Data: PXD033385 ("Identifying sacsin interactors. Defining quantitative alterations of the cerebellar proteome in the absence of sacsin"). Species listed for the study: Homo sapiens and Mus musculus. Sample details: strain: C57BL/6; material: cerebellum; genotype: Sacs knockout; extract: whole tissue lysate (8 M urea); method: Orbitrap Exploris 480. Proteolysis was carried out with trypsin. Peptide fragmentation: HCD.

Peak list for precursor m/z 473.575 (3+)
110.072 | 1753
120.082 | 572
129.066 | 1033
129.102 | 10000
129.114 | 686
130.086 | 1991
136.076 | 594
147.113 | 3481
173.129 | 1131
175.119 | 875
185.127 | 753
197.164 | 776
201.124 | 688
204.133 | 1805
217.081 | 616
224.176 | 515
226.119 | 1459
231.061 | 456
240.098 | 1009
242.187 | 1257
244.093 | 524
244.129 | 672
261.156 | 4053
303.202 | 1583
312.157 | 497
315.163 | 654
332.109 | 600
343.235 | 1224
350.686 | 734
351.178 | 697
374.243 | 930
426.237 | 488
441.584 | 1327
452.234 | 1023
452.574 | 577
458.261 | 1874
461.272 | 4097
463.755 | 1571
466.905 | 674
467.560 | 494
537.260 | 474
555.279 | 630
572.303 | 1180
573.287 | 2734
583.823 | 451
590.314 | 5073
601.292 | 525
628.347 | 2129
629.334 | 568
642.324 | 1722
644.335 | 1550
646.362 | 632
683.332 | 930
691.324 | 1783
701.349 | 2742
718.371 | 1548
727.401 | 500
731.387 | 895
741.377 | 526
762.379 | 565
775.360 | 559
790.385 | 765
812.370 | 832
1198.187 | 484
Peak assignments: 147.11 y1 +K, 261.16 y2 +N, 374.24 y3 +L, 461.27 y4 +S, 590.31 y5 +E, 718.37 y6 +Q, 242.19 b2 +KI, 343.24 b3 +T, 458.26 b4 +D, 573.29 b5 +D, 701.35 b6 +Q, 351.18 b6^2, 129.10 y1-H2O, 130.09 y1-NH3, 244.13 y2-NH3, 572.30 y5-H2O, 350.69 y6-H2O^2, 224.18 b2-H2O, 555.28 b5-H2O, 683.33 b6-H2O, 812.37 b7-NH3, 173.13 internal SL-CO, 201.12 internal SL, 217.08 internal TD, 231.06 internal DD, 244.09 internal DQ, 332.11 internal TDD
Rank 1: KITDDQQESLNK
P(correct): 99%
Could also be: nothing close
Molecular formula: C58H99N17O24; Monoisotopic mass: 1417.7049 Da; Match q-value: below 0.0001; Protein's organism: Mus musculus; Neutral mass: 1417.703 Da